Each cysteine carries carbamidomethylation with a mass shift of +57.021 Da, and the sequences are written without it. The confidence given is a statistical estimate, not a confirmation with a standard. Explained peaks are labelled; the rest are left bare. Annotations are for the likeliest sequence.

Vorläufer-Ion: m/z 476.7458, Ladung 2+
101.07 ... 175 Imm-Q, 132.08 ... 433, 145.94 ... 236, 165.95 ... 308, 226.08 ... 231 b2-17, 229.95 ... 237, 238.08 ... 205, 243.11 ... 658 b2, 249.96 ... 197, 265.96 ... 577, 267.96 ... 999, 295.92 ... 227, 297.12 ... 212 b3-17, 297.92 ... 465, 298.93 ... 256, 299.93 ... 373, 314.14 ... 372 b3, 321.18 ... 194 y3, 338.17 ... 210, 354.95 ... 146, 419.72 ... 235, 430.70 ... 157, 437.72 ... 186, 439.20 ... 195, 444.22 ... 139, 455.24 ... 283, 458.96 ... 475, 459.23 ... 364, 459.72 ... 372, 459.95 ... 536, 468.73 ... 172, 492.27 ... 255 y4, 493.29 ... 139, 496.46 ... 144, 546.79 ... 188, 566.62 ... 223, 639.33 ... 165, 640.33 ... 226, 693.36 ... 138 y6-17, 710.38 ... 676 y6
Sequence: NQAFK[+43.0058]SSK (prob. 45%) or NQAFKSSK[+43.0058] (prob. 40%)
Protein match: glutathione transferase (L484_009075, W9QWQ9)
Precursor neutral mass: 951.477 Da

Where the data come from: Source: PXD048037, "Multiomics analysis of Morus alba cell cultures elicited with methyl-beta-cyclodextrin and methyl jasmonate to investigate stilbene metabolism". Sample origin: Morus alba. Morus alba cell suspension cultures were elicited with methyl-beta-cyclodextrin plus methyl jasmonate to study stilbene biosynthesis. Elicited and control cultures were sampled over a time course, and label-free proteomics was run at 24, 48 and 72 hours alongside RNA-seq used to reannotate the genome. Sample conditions: material: suspension culture cells; extract: total protein, phenol extraction, tryptic digest. Proteolytic enzyme: trypsin. For these measurements the instrument was 6550 iFunnel Q-TOF LC/MS and fragmentation was done by CID.